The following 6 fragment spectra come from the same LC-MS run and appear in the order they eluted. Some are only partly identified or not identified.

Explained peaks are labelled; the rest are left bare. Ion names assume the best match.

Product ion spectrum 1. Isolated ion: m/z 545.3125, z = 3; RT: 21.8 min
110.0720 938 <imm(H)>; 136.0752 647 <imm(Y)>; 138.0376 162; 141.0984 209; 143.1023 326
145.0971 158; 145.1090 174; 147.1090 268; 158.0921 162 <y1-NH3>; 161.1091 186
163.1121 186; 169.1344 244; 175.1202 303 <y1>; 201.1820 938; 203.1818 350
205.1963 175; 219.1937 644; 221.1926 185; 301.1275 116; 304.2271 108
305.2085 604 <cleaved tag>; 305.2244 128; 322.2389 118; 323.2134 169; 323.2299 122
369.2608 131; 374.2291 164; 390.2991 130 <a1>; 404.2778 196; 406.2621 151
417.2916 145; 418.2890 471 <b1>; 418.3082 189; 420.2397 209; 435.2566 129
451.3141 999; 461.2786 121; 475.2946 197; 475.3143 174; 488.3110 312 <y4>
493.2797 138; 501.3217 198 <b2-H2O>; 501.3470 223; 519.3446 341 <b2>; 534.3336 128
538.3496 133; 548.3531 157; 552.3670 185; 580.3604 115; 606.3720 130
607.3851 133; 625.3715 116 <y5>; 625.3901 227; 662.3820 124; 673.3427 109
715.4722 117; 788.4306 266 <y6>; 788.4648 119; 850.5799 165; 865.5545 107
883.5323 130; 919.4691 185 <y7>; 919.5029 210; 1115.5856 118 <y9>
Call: [iTRAQ8plex]-LTPVMYHTLVR (99%)

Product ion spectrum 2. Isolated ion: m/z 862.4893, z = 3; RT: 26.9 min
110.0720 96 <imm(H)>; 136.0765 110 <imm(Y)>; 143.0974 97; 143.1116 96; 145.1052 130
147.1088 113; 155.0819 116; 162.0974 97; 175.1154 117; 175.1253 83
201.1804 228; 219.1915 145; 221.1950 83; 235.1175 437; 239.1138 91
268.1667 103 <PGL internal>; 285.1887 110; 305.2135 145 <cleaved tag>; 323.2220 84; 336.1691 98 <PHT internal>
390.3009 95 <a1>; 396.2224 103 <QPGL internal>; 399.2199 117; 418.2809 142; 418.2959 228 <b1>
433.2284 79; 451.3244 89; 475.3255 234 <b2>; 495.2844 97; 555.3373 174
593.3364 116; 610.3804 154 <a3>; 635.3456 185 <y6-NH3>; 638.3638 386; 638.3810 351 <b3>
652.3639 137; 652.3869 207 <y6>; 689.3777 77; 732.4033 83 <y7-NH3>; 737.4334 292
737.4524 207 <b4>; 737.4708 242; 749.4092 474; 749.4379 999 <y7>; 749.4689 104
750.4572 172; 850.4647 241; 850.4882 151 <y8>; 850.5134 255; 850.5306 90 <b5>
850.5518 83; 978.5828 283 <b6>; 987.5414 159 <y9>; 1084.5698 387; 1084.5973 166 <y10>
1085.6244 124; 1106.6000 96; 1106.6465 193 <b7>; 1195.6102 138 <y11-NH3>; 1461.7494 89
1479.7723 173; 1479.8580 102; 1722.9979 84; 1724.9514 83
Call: [iTRAQ8plex]-IGYVLQQPGLQPHTPPPPVSR (99%)

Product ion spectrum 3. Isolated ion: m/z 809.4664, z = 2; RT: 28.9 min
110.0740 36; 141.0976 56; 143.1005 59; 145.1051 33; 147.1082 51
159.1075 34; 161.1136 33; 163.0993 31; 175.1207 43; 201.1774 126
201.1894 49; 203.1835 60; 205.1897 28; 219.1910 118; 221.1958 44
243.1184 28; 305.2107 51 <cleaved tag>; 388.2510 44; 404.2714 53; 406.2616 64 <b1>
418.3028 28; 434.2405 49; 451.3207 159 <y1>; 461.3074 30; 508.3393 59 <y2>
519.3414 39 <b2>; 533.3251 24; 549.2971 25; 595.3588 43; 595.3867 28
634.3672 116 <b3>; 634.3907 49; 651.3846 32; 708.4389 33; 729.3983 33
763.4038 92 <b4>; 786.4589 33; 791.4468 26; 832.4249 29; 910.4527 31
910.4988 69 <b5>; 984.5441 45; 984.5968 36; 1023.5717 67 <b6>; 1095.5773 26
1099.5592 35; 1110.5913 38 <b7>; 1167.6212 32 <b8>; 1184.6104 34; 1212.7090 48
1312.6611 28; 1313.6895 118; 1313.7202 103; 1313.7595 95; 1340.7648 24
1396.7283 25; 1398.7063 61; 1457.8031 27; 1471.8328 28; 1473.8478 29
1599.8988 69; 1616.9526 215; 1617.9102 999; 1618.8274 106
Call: [iTRAQ8plex]-TLDEFLSGK[iTRAQ8plex] (99%)

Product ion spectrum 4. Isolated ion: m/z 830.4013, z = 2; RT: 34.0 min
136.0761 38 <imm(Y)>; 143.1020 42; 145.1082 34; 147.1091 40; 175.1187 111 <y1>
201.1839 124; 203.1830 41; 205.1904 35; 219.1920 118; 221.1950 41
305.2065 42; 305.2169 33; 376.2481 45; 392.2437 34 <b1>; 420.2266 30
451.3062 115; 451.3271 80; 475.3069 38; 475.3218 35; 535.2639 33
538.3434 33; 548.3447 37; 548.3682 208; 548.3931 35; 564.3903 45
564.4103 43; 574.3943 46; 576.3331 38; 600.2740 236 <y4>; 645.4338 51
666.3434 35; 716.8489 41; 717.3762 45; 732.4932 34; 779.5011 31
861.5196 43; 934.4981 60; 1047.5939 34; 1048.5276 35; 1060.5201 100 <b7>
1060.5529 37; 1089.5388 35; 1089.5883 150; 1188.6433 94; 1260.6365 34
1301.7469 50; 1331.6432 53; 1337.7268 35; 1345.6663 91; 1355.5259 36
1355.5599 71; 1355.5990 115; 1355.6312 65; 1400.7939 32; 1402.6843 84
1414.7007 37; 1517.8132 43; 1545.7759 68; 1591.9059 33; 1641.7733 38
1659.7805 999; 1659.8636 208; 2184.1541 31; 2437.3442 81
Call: [iTRAQ8plex]-SSYGFVDYFDR (60%); another sequence or form (40%)

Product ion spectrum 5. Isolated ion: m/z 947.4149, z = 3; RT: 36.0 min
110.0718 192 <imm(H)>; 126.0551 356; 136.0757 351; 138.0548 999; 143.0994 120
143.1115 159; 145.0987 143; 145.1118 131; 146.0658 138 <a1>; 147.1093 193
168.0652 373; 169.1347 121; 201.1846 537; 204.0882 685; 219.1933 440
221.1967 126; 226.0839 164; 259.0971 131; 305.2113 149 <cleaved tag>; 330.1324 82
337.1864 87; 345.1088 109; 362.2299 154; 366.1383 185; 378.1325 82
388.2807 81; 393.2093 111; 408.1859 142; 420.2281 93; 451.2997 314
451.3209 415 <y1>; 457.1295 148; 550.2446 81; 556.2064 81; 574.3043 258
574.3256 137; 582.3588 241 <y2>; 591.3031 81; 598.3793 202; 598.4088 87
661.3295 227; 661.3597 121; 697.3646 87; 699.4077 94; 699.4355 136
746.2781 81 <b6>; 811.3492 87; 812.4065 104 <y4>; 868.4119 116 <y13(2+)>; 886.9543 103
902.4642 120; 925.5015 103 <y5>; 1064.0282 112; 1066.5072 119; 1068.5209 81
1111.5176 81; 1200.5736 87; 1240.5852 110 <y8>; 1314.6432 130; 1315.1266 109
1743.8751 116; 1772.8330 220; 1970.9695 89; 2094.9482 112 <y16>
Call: [Acetyl]-MENDDVDMLGAEHTEADLDDMK[iTRAQ8plex] (90%)

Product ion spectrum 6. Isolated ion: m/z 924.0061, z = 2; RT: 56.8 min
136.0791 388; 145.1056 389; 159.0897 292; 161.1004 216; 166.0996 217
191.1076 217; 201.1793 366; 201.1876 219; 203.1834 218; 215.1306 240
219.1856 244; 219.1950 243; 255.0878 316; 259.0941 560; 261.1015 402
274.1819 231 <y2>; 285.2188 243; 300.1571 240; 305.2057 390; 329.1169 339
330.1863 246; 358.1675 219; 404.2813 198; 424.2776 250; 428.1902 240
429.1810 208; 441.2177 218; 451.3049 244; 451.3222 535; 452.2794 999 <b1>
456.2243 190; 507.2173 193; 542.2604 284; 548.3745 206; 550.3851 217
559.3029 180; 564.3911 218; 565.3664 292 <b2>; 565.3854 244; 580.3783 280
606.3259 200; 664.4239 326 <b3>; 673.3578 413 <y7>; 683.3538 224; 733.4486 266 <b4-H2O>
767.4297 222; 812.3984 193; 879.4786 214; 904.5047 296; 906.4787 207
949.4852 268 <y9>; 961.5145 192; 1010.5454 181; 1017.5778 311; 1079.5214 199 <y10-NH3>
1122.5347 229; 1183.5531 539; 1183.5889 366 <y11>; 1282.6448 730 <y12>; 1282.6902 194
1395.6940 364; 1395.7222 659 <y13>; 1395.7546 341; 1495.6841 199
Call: [iTRAQ8plex]-FIVSFFEGGVGEVR (90%)

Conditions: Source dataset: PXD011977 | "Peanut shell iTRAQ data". This one is from Arachis hypogaea. Sample conditions: run type: fraction series; material: shell; extract: high-pH reversed-phase peptide fraction; itraq channels: mixed treatment conditions. The proteins had been digested by trypsin. MS instrument: TripleTOF 5600.